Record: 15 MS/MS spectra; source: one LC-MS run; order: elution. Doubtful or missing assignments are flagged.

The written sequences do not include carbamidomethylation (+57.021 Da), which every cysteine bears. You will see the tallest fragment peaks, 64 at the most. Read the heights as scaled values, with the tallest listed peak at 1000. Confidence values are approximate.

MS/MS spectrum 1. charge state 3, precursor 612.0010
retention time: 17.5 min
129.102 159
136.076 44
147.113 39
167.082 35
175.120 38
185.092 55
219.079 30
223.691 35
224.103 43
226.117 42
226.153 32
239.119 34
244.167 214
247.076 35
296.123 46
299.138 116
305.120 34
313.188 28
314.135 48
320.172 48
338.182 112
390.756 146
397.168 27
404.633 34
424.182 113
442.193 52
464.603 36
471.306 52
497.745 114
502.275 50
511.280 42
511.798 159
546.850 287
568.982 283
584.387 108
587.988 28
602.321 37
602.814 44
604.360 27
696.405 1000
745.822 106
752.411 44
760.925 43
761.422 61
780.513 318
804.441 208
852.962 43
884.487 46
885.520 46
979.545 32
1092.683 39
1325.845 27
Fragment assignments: 175.12 (y(1) +R), 471.31 (y(4) +AKP), 584.39 (y(5) +I), 780.51 (y(7) +PV), 390.76 (y(7)^2+), 1092.68 (y(10) +PSK), 546.85 (y(10)^2+), 604.36 (y(11)^2+ +D), 696.41 (y(13)^2+ +PS), 760.93 (y(14)^2+ +E), 804.44 (y(15)^2+ +S), 852.96 (y(16)^2+ +P), 568.98 (y(16)^3+), 587.99 (y(17)^3+ +G), 226.12 (b(3) +AGP), 442.19 (b(5) +SE), 752.41 (y(14)-17^2+), 424.18 (b(5)-18), 167.08 (int. PS-18), 185.09 (int. PS), 226.15 (int. KP), 296.12 (int. PSE-18), 313.19 (int. PSK), 314.14 (int. PSE), 761.42 (y(14)^2+ M+1)
Top candidate: AGPSEPSDPSKPVIAKPR as its M+1 isotope (prob. 0.99)
Chemical formula: C80H133N23O26
Observed mass: 1832.981 Da (M+1 peak)

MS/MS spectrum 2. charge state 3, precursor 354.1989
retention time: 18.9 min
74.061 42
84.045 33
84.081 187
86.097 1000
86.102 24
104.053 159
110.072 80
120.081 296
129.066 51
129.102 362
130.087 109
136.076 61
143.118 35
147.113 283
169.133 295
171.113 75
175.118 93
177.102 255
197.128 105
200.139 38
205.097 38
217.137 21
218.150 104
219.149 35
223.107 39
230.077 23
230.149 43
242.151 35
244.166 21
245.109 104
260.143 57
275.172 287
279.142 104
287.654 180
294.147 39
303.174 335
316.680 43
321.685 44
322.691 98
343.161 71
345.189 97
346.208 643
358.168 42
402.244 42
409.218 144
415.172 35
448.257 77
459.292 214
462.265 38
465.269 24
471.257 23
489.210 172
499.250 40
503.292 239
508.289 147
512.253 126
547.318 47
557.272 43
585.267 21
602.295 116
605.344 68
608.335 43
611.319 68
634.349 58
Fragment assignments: 147.11 (y(1) +K), 74.06 (y(1)^2+), 218.15 (y(2) +A), 346.21 (y(3) +Q), 459.29 (y(4) +L), 230.15 (y(4)^2+), 465.27 (y(8)^2+), 602.30 (b(5)), 129.10 (y(1)-18), 130.09 (y(1)-17), 200.14 (y(2)-18), 585.27 (b(5)-17), 471.26 (int. NKVE), 84.05 (imm(E-18)), 84.08 (imm(K-17)), 86.10 (imm(L/I)), 104.05 (imm(M))
Top candidate: MNKVELQAK (prob. 0.98)
Chemical formula: C45H81N13O14S
Observed mass: 1059.575 Da

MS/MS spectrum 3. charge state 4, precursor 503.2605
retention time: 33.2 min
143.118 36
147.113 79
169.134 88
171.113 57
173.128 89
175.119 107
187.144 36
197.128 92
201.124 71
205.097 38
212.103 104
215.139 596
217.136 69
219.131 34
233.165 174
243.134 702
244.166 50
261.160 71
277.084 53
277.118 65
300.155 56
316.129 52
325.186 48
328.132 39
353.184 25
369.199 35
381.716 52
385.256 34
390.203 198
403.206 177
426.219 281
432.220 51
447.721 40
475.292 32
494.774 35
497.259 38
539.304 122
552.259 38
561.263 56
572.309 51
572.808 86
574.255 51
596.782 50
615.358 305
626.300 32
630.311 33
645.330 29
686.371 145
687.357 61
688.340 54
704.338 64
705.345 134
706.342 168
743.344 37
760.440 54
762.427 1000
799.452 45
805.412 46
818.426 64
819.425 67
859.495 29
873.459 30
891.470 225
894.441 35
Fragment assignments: 175.12 (y(1) +R), 369.20 (y(3) +GH), 426.22 (y(4) +G), 539.30 (y(5) +L), 686.37 (y(6) +F), 799.45 (y(7) +L), 171.11 (b(2) +IG), 390.20 (b(8)^2+), 894.44 (b(9) +D), 447.72 (b(9)^2+), 205.10 (y(4)-17^2+), 561.26 (b(12)-18^2+), 596.78 (b(13)-18^2+), 143.12 (a(2))
Top candidate: IGPHSVSTDTGSALFLGGHR as its M+1 isotope (prob. 0.90)
Chemical formula: C87H137N27O28
Observed mass: 2009.013 Da (M+1 peak)

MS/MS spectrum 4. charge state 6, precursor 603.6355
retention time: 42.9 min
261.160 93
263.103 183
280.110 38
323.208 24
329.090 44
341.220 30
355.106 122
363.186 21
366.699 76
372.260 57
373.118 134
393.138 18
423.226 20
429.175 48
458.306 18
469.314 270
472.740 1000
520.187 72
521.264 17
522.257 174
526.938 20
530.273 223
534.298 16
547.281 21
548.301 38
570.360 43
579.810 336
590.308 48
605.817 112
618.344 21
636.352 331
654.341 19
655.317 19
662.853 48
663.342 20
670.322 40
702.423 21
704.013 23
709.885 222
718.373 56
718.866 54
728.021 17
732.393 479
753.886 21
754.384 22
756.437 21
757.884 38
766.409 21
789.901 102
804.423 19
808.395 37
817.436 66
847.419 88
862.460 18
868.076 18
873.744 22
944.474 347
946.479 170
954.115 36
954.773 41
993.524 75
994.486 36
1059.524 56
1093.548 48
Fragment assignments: 372.26 (y(3) +PKK), 469.31 (y(4) +P), 570.36 (y(5) +T), 756.44 (y(6) +W), 670.32 (y(16)^3+), 704.01 (y(17)^3+ +T), 605.82 (b(11)^2+), 654.34 (b(12)^2+ +P), 718.37 (b(13)^2+ +Q), 753.89 (b(14)^2+ +A), 804.42 (b(15)^2+ +T), 954.12 (b(25)^3+), 548.30 (y(9)-18^2+), 1093.55 (b(10)-18), 547.28 (b(10)-18^2+), 754.38 (b(14)^2+ M+1)
Top candidate: DPFTKPDRPGVPQATDWDKDHVDLEWTPPKK as its M+1 isotope (prob. 0.80); alternatively DPFTKPDRPGVPQ(+0.98)ATDWDKDHVDLEWTPPKK (prob. 0.10)
Either deamidation, or the instrument picked a heavier isotope.
Observed mass: 3615.769 Da (M+1 peak)

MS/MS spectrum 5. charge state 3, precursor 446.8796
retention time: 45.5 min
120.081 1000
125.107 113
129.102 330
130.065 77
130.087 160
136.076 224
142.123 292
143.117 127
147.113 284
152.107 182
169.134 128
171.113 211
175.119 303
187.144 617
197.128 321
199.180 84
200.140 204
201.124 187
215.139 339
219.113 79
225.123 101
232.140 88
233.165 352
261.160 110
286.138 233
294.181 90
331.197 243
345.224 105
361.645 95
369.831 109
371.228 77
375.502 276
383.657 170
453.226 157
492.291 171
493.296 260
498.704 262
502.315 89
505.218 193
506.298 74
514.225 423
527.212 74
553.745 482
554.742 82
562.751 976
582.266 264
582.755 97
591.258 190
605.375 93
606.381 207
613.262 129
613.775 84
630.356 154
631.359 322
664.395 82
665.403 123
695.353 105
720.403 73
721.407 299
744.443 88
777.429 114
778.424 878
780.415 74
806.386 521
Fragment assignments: 147.11 (y(1) +K), 331.20 (y(3) +PS), 514.23 (y(9)^2+), 562.75 (y(10)^2+ +P), 375.50 (y(10)^3+), 215.14 (b(2) +LT), 129.10 (y(1)-18), 130.09 (y(1)-17), 505.22 (y(9)-18^2+), 553.75 (y(10)-18^2+), 197.13 (b(2)-18), 294.18 (b(3)-18), 187.14 (a(2)), 120.08 (imm(F))
Top candidate: LTPPFGDELPSK plus a calcium ion in place of two protons (+37.947 Da), site not determined (prob. 0.40); alternatively something else (prob. 0.60)
Observed mass: 1337.617 Da

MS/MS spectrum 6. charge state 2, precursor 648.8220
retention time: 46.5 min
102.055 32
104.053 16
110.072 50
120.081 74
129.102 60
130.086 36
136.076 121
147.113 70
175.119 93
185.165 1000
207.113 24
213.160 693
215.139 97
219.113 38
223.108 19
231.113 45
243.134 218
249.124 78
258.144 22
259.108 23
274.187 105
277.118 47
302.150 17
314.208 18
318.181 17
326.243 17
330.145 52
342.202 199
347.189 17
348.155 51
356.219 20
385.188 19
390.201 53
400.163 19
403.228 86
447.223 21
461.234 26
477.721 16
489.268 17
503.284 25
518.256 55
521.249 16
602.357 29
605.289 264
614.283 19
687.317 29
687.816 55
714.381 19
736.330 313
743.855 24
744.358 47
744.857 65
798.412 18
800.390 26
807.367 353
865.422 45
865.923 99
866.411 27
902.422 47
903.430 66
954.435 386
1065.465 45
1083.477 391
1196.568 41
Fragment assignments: 175.12 (y(1) +R), 274.19 (y(2) +V), 403.23 (y(3) +E), 518.26 (y(4) +D), 605.29 (y(5) +S), 736.33 (y(6) +M), 807.37 (y(7) +A), 954.44 (y(8) +F), 477.72 (y(8)^2+), 1083.48 (y(9) +E), 1196.57 (y(10) +L), 213.16 (b(2) +VL), 342.20 (b(3) +E), 489.27 (b(4) +F), 1065.47 (y(9)-18), 185.17 (a(2)), 314.21 (a(3)), 215.14 (int. LE-28), 219.11 (int. FA), 243.13 (int. LE), 249.12 (int. EF-28), 259.11 (int. EF-18), 277.12 (int. EF), 330.15 (int. EFA-18), 348.16 (int. EFA), 390.20 (int. LEF), 102.06 (imm(E)), 104.05 (imm(M)), 120.08 (imm(F))
Top candidate: VLEFAMSDEVR as its M+1 isotope (prob. 0.99)
Chemical formula: C56H90N14O19S
Observed mass: 1295.629 Da (M+1 peak)

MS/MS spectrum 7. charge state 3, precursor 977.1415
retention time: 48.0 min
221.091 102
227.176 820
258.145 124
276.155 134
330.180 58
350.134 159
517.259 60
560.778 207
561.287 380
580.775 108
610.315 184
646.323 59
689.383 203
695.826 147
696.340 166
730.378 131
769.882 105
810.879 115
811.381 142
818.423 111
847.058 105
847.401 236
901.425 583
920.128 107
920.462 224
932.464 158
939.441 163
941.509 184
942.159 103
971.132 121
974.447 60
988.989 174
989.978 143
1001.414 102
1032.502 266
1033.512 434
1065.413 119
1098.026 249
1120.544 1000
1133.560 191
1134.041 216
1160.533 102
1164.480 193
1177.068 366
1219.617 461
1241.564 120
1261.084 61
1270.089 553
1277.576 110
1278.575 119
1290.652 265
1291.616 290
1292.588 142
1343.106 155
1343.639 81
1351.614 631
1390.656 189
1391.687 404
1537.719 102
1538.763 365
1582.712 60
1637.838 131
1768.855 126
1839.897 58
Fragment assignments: 276.16 (y(2) +EK), 561.29 (y(5) +GEV), 689.38 (y(6) +K), 818.42 (y(7) +E), 932.46 (y(8) +N), 1033.51 (y(9) +T), 517.26 (y(9)^2+), 1120.54 (y(10) +S), 560.78 (y(10)^2+), 1219.62 (y(11) +V), 610.32 (y(11)^2+), 1290.65 (y(12) +A), 1391.69 (y(13) +T), 1538.76 (y(14) +F), 769.88 (y(14)^2+), 1637.84 (y(15) +V), 1768.86 (y(16) +M), 1839.90 (y(17) +A), 920.46 (y(17)^2+), 988.99 (y(18)^2+ +H), 1032.50 (y(19)^2+ +S), 1098.03 (y(20)^2+ +M), 1133.56 (y(21)^2+ +A), 1177.07 (y(22)^2+ +S), 1241.56 (y(23)^2+ +E), 1270.09 (y(24)^2+ +G), 847.06 (y(24)^3+), 1351.61 (y(25)^2+ +Y), 227.18 (b(2) +LL), 1160.53 (b(11)), 580.78 (b(11)^2+), 1390.66 (b(13) +MV), 695.83 (b(13)^2+), 1537.72 (b(14) +F), 258.15 (y(2)-18), 1261.08 (y(24)-18^2+), 1343.11 (y(25)-17^2+), 847.40 (b(8)-18), 810.88 (b(15)-18^2+), 939.44 (b(18)-18^2+), 989.98 (b(19)-18^2+), 971.13 (p-17^3+), 221.09 (int. YG), 350.13 (int. YGE), 811.38 (b(15)-18^2+ M+1)
Top candidate: LLYGESAMSHAMVFTAVSTNEKGEVEK as its M+1 isotope (prob. 0.99)
Chemical formula: C127H202N32O43S2
Observed mass: 2928.403 Da (M+1 peak)

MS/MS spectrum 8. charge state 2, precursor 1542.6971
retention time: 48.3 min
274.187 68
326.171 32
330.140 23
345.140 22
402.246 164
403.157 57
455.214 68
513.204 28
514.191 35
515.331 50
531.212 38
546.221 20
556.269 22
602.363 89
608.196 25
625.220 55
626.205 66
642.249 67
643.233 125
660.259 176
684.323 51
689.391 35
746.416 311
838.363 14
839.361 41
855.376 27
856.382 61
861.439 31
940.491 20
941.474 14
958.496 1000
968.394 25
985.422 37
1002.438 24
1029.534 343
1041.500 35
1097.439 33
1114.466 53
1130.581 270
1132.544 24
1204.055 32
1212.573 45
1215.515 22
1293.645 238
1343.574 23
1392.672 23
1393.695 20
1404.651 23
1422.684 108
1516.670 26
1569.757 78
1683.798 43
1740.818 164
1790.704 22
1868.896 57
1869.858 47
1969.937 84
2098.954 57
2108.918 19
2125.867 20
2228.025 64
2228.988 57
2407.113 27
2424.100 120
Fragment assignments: 274.19 (y(2) +VR), 402.25 (y(3) +Q), 515.33 (y(4) +I), 602.36 (y(5) +S), 689.39 (y(6) +S), 746.42 (y(7) +G), 861.44 (y(8) +D), 958.50 (y(9) +P), 1029.53 (y(10) +A), 1130.58 (y(11) +T), 1293.65 (y(12) +Y), 1422.68 (y(13) +E), 1569.76 (y(14) +F), 1683.80 (y(15) +N), 1740.82 (y(16) +G), 1969.94 (y(18) +TQ), 2098.95 (y(19) +E), 2228.03 (y(20) +E), 1212.57 (y(22)^2+ +PV), 403.16 (b(4)), 531.21 (b(5) +Q), 660.26 (b(6) +E), 856.38 (b(8) +PV), 985.42 (b(9) +E), 1114.47 (b(10) +E), 1215.52 (b(11) +T), 1343.57 (b(12) +Q), 940.49 (y(9)-18), 941.47 (y(9)-17), 2407.11 (y(22)-17), 1204.06 (y(22)-17^2+), 513.20 (b(5)-18), 514.19 (b(5)-17), 642.25 (b(6)-18), 643.23 (b(6)-17), 838.36 (b(8)-18), 839.36 (b(8)-17), 968.39 (b(9)-17), 1097.44 (b(10)-17), 326.17 (int. EPV), 330.14 (int. NSQ), 345.14 (int. SQE), 455.21 (int. EPVE), 684.32 (int. PVEETQ)
Top candidate: NSNSQEPVEETQGNFEYTAPDGSSIQVR as its M+1 isotope (prob. 0.99)
Chemical formula: C128H195N37O52
Observed mass: 3083.380 Da (M+1 peak)

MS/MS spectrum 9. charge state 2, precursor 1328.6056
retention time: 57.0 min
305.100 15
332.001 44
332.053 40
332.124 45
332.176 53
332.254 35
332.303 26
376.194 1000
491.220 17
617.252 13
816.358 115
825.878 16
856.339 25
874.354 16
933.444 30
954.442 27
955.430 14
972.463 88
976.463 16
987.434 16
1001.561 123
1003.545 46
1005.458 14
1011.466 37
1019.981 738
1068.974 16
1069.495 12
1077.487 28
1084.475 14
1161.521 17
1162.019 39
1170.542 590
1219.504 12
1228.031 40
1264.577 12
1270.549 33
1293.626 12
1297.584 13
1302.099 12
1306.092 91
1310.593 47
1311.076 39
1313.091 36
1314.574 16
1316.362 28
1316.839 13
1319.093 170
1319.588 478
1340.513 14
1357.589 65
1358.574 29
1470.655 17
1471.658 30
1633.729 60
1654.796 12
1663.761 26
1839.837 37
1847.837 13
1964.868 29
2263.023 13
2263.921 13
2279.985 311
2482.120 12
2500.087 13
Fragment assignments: 376.19 (y(4)), 491.22 (y(5) +D), 816.36 (y(8) +PNN), 972.46 (y(9) +R), 825.88 (y(14)^2+), 976.46 (y(17)^2+ +STI), 1019.98 (y(18)^2+ +S), 1077.49 (y(19)^2+ +D), 1170.54 (y(20)^2+ +W), 1228.03 (y(21)^2+ +D), 617.25 (b(5)), 1005.46 (b(9)), 1839.84 (b(15)), 2279.99 (b(19)), 954.44 (y(9)-18), 955.43 (y(9)-17), 1084.48 (y(10)-17), 1270.55 (y(11)-17), 1357.59 (y(12)-17), 1470.66 (y(13)-17), 1633.73 (y(14)-17), 1847.84 (y(16)-17), 1011.47 (y(18)-17^2+), 1068.97 (y(19)-17^2+), 1161.52 (y(20)-18^2+), 1162.02 (y(20)-17^2+), 874.35 (b(8)-18), 987.43 (b(9)-18), 2263.02 (b(19)-17), 1319.09 (p-18^2+), 1319.59 (p-17^2+), 1471.66 (y(13)-17 M+1)
Top candidate: VTDWDSSTIYLSWERPNNDGGSR as its M+1 isotope (prob. 0.90)
Chemical formula: C114H167N33O41
Observed mass: 2655.197 Da (M+1 peak)

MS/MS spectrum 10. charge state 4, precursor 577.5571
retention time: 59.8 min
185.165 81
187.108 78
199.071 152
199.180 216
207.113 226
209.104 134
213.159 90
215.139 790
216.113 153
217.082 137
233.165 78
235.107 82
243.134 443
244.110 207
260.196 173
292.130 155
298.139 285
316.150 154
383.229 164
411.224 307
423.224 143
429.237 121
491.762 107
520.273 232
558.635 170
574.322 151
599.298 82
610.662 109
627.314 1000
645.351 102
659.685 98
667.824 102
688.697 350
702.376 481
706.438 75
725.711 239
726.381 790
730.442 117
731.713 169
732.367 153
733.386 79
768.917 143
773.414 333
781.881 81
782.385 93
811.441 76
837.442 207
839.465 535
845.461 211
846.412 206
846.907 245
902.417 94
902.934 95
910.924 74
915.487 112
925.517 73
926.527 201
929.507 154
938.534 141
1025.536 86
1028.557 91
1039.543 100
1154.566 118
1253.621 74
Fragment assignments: 260.20 (y(2) +IK), 730.44 (y(6)), 845.46 (y(7) +D), 491.76 (y(8)^2+ +H), 1039.54 (y(9) +G), 520.27 (y(9)^2+), 1154.57 (y(10) +D), 1253.62 (y(11) +V), 627.31 (y(11)^2+), 733.39 (y(13)^2+ +IV), 768.92 (y(14)^2+ +A), 837.44 (y(15)^2+ +H), 558.64 (y(15)^3+), 915.49 (y(17)^2+ +GV), 610.66 (y(17)^3+), 659.69 (y(18)^3+ +F), 688.70 (y(19)^3+ +S), 731.71 (y(20)^3+ +E), 243.13 (b(2) +IE), 902.93 (b(17)^2+), 215.14 (a(2)), 292.13 (int. SFG)
Top candidate: IESFGVHAIVVDGHDVEELIK as its M+1 isotope (prob. 0.99)
Chemical formula: C104H164N26O33
Observed mass: 2306.199 Da (M+1 peak)

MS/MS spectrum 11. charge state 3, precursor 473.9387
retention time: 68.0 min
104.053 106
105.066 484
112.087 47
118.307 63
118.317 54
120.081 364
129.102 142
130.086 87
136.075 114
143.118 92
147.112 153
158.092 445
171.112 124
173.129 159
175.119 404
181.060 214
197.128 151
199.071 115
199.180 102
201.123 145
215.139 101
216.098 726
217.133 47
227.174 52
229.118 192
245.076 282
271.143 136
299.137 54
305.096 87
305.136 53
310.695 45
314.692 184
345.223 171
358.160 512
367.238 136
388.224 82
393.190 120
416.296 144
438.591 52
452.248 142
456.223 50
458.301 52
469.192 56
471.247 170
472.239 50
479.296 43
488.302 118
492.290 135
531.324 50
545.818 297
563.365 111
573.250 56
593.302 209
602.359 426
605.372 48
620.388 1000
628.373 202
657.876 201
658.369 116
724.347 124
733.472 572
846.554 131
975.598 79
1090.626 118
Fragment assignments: 147.11 (y(1) +K), 416.30 (y(3) +LR), 563.37 (y(4) +F), 620.39 (y(5) +G), 310.70 (y(5)^2+), 733.47 (y(6) +L), 367.24 (y(6)^2+), 846.55 (y(7) +I), 975.60 (y(8) +E), 488.30 (y(8)^2+), 1090.63 (y(9) +D), 545.82 (y(9)^2+), 602.36 (y(10)^2+ +I), 216.10 (b(2) +SQ), 573.25 (b(5) +IDE), 129.10 (y(1)-18), 130.09 (y(1)-17), 479.30 (y(8)-18^2+), 657.88 (y(11)-17^2+), 199.07 (b(2)-17), 143.12 (int. LG-28), 171.11 (int. LG), 199.18 (int. IL-28), 201.12 (int. ID-28), 227.17 (int. IL), 229.12 (int. ID), 245.08 (int. DE), 358.16 (int. IDE), 471.25 (int. IDEI), 112.09 (imm(R-17)), 120.08 (imm(F))
Top candidate: SQIDEILGFLRK as its M+1 isotope (prob. 0.99)
Chemical formula: C64H107N17O19
Observed mass: 1418.794 Da (M+1 peak)

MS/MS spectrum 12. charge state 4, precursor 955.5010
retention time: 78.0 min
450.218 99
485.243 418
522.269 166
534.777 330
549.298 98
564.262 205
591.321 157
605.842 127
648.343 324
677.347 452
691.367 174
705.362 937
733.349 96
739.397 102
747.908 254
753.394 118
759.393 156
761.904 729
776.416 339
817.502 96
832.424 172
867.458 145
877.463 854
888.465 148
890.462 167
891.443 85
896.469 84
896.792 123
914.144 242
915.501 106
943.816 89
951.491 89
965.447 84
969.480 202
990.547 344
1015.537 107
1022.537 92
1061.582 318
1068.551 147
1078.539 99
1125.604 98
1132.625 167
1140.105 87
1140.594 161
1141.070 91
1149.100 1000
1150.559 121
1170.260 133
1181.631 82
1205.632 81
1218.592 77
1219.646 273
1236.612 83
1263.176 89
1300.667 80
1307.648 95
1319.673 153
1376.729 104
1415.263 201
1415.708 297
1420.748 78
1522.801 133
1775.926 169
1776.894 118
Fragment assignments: 450.22 (y(4)), 564.26 (y(5) +N), 677.35 (y(6) +L), 776.42 (y(7) +V), 877.46 (y(8) +T), 990.55 (y(9) +I), 1061.58 (y(10) +A), 1132.63 (y(11) +A), 1219.65 (y(12) +S), 1775.93 (y(17)), 888.47 (y(17)^2+), 1149.10 (y(22)^2+), 1205.63 (y(23)^2+ +L), 648.34 (b(12)^2+), 705.36 (b(13)^2+ +N), 1522.80 (b(14) +L), 761.90 (b(14)^2+), 1022.54 (b(19)^2+), 1300.67 (b(24)^2+), 867.46 (b(24)^3+), 896.47 (b(25)^3+ +S), 943.82 (b(27)^3+ +AA), 759.39 (y(7)-17), 1140.59 (y(22)-17^2+), 753.39 (b(14)-17^2+), 522.27 (int. PTSVH)
Top candidate: AELP(+15.99)SHVVHVLN(-17.03)NLPTSVHPMSQLSAAITVLNSESK (prob. 0.30); alternatively AELPSH(+15.99)VVHVLN(-17.03)NLPTSVHPMSQLSAAITVLNSESK (prob. 0.05); alternatively something else (prob. 0.65)
Localization is not certain.
Observed mass: 3817.975 Da

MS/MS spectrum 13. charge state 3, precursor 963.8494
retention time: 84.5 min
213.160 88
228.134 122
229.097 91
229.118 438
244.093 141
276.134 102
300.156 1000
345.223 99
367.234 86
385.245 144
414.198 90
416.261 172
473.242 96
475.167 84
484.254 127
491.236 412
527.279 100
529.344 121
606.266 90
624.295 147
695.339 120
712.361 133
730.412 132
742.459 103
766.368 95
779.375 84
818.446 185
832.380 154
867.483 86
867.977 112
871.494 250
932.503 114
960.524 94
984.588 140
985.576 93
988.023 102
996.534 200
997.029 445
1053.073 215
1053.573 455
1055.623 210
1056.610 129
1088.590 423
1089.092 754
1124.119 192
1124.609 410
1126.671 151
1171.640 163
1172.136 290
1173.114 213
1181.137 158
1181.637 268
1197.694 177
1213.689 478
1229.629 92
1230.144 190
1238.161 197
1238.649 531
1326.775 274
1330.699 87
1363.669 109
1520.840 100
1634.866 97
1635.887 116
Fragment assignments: 345.22 (y(3) +GIR), 416.26 (y(4) +A), 529.34 (y(5) +I), 742.46 (y(7) +NV), 871.49 (y(8) +E), 984.59 (y(9) +I), 1055.62 (y(10) +A), 1126.67 (y(11) +A), 1213.69 (y(12) +S), 1326.78 (y(13) +L), 1520.84 (y(15) +GH), 1635.89 (y(16) +N(+0.98)), 818.45 (y(16)^2+), 867.98 (y(17)^2+ +V), 932.50 (y(18)^2+ +E), 997.03 (y(19)^2+ +E), 1053.57 (y(20)^2+ +I), 1089.09 (y(21)^2+ +A), 1124.61 (y(22)^2+ +A), 1181.64 (y(23)^2+ +N), 1238.65 (y(24)^2+ +N), 1330.70 (y(26)^2+ +AL), 229.12 (b(2) +LD), 300.16 (b(3) +A), 527.28 (b(5) +LN), 712.36 (b(7) +NA), 988.02 (y(19)-18^2+), 1173.11 (y(23)-17^2+), 1229.63 (y(24)-18^2+), 1230.14 (y(24)-17^2+), 624.30 (b(6)-17), 695.34 (b(7)-17), 766.37 (b(8)-17), 213.16 (int. VI), 228.13 (int. LN), 244.09 (int. EN), 414.20 (int. DALN)
Top candidate: LDALNNAAIEEVN(+0.98)GHLSAAIENVIAGIR as its M+1 isotope (prob. 0.85); alternatively something else (prob. 0.15)
Chemical formula: C124H206N36O43
Observed mass: 2888.526 Da (M+1 peak)

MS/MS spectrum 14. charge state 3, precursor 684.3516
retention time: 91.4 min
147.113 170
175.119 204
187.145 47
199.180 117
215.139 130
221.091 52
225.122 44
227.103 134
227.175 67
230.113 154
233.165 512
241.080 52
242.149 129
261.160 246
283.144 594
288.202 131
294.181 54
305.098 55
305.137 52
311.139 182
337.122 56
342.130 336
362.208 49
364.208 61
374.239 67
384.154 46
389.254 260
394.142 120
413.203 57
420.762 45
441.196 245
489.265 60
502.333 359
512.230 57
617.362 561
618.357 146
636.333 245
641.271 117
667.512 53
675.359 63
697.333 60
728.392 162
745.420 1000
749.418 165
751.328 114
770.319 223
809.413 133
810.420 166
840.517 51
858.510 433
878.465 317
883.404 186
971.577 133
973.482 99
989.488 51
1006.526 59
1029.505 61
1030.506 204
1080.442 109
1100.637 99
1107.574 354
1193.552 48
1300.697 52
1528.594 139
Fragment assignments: 175.12 (y(1) +R), 288.20 (y(2) +L), 389.25 (y(3) +T), 502.33 (y(4) +I), 617.36 (y(5) +D), 745.42 (y(6) +Q), 858.51 (y(7) +I), 971.58 (y(8) +L), 1100.64 (y(9) +E), 1300.70 (y(11) +AQ(+0.98)), 311.14 (b(2) +FY), 751.33 (b(6)), 1080.44 (b(9) +AQ(+0.98)E), 1193.55 (b(10) +L), 728.39 (y(6)-17), 364.21 (y(6)-18^2+), 283.14 (a(2)), 187.15 (int. IT-28), 199.18 (int. LI-28), 215.14 (int. IT), 227.10 (int. PE), 227.18 (int. LI), 242.15 (int. IQ), 342.13 (int. PED), 441.20 (int. PEDV)
Top candidate: FYPEDVAQ(+0.98)ELIQDITLR (prob. 0.90); alternatively FYPEDVAQELIQDITLR as its M+1 isotope (prob. 0.10)
Either deamidation, or the instrument picked a heavier isotope.
Chemical formula: C93H143N21O31
Observed mass: 2050.033 Da

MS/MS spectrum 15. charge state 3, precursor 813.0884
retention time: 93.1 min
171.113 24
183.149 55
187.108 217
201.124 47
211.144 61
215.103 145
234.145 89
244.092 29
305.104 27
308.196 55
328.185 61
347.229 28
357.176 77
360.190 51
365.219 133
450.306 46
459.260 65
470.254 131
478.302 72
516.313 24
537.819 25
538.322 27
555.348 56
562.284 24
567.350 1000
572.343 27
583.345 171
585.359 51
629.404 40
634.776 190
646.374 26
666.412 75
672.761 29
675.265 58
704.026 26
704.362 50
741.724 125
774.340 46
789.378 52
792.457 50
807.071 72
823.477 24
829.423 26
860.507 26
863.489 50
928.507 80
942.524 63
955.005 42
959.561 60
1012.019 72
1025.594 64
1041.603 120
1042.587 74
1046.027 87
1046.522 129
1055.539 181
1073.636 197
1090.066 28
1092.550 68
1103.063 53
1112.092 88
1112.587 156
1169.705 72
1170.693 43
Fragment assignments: 234.15 (y(2) +SK), 347.23 (y(3) +I), 646.37 (y(6) +GLE), 860.51 (y(8) +TI), 959.56 (y(9) +V), 1169.71 (y(11) +PL), 585.36 (y(11)^2+), 1012.02 (y(18)^2+), 1055.54 (y(19)^2+ +S), 704.03 (y(19)^3+), 1112.09 (y(20)^2+ +L), 741.72 (y(20)^3+), 215.10 (b(2) +DV), 328.19 (b(3) +L), 634.78 (b(11)^2+), 789.38 (b(14)^2+ +PLV), 1046.03 (b(19)^2+), 1046.52 (y(19)-18^2+), 1103.06 (y(20)-18^2+), 187.11 (a(2)), 704.36 (y(19)^3+ M+1), 1112.59 (y(20)^2+ M+1)
Top candidate: DVLSDAQEMLKPLVTIGLEISK and a calcium ion in place of two protons (+37.947 Da), position not fixed by the fragments (prob. 0.40); alternatively something else (prob. 0.60)
Observed mass: 2436.243 Da

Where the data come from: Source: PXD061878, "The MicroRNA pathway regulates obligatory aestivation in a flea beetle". The biological material was derived from Psylliodes chrysocephalus. Sample details: material: whole body, adult females (pool of 4). Digest: trypsin. Setup: Q Exactive, HCD.